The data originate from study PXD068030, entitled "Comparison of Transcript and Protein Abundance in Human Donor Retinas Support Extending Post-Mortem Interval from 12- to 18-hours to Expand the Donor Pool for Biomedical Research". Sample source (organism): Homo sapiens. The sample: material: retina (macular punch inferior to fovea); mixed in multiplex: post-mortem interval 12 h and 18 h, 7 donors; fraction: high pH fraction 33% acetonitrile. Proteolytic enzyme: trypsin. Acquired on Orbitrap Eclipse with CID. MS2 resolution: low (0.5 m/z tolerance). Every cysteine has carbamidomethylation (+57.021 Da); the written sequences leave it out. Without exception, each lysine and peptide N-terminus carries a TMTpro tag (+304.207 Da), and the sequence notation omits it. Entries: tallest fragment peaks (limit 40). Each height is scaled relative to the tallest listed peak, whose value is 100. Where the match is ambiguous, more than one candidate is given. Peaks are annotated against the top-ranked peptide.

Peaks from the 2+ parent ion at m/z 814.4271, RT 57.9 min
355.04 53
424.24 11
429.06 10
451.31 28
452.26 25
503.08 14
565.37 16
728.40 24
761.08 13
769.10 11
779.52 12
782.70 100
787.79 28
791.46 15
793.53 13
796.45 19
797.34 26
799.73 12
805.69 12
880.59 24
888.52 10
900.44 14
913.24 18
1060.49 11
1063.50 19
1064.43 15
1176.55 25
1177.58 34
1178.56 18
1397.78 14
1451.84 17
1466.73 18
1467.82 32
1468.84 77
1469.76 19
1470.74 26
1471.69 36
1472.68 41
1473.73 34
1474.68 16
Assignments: y(1) 451.31; y(4) 900.44; y(5) 1063.50; y(6) 1176.55; b(1) 452.26; b(2) 565.37; b(3) 728.40; b(4) 888.52; b(6) 1177.58; a(1) 424.24; parent-18^2 805.69; y(5)+i 1064.43; b(6)+i 1178.56
Match: FLYCCEK (0.98)
PTMs: only the fixed ones | Molecular formula: C61[13C]14H116N12[15N]4O19S2 | Theoretical neutral mass: 1626.8395 Da | Error: +0.1 ppm | Share of listed intensity explained: 26% | Cleavages seen: 5 of 6 | Protein match: Nesprin-2 (SYNE2, Q8WXH0) | Taxon: Homo sapiens | Observed mass: 1626.840 Da | Residues the ladder does not order: C5-E6